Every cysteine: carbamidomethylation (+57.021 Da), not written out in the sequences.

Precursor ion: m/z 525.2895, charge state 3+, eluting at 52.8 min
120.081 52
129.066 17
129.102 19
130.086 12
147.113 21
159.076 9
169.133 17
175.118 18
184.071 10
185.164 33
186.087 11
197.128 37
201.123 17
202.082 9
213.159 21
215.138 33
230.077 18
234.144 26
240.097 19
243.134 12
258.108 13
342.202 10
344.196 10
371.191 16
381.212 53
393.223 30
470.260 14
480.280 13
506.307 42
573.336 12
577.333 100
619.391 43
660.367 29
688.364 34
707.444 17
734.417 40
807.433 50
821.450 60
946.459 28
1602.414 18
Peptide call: VLEQLTGQQPVFSK (confidence 0.99)
Mods: none
Chemical formula: C71H116N18O22
Monoisotopic mass: 1572.8512 Da
Share of listed intensity explained: 42%
Bonds covered: 8 of 13
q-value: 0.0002
Taxon: Schistosoma mansoni
Order not fixed by the main ion series: V1-L2, L5-Q9
Peak annotations: 147.113 is y1, 234.144 is y2, 381.212 is y3, 480.280 is y4, 577.333 is y5, 213.159 is b2, 342.202 is b3, 470.260 is b4, 129.102 is y1-18, 130.086 is y1-17, 688.364 is y6-17, 344.196 is y6-18^2, 185.164 is a2, 371.191 is internal-LEQ, 120.081 is immonium F
Probably mixed in: NDSDLLAFR, charge 2, m/z 525.76; its peaks: 175.118 is y1, 230.077 is b2, 393.223 is y3, 506.307 is y4, 619.391 is y5, 734.417 is y6, 821.450 is y7

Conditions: Material from Schistosoma mansoni was analysed. Experimental condition: material: esophageal fragment of adult worm; time: adult, 45 days after mouse infection. The digest was prepared with trypsin. Instrument: Q Exactive HF.